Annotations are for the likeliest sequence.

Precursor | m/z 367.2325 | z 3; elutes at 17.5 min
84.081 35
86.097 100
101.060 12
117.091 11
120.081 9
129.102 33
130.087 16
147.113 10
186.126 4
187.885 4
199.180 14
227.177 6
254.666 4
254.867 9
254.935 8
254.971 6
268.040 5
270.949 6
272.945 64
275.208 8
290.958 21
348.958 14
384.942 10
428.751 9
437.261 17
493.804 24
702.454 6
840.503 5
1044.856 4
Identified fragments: y1 = 147.113, y2 = 275.208, y6 = 702.454, y8^2 = 437.261, y9^2 = 493.804, b2 = 227.177, y1-H2O = 129.102, y1-NH3 = 130.087, y8-NH3^2 = 428.751, a2 = 199.180, int GK = 186.126, immonium K-NH3 = 84.081, immonium L/I = 86.097
Best hit: ILGNGKLEKK
Probability: 0.99
Calculated mass: 1098.6761 Da
Explained intensity: 59%
From protein: Large ribosomal subunit protein uL15 (rplO, A0ABN3ZFF4)
Observed mass: 1098.676 Da
Residues the ladder does not order: G3-N4, G5-E8

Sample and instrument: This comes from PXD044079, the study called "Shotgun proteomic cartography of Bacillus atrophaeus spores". The material is from Bacillus atrophaeus ATCC 9372. Conditions of this sample: strain: ATCC 9372; material: spores; extract: SDS-PAGE single band, trypsin digest. The proteins underwent trypsin digestion. Measurements were performed with Q Exactive HF as the instrument.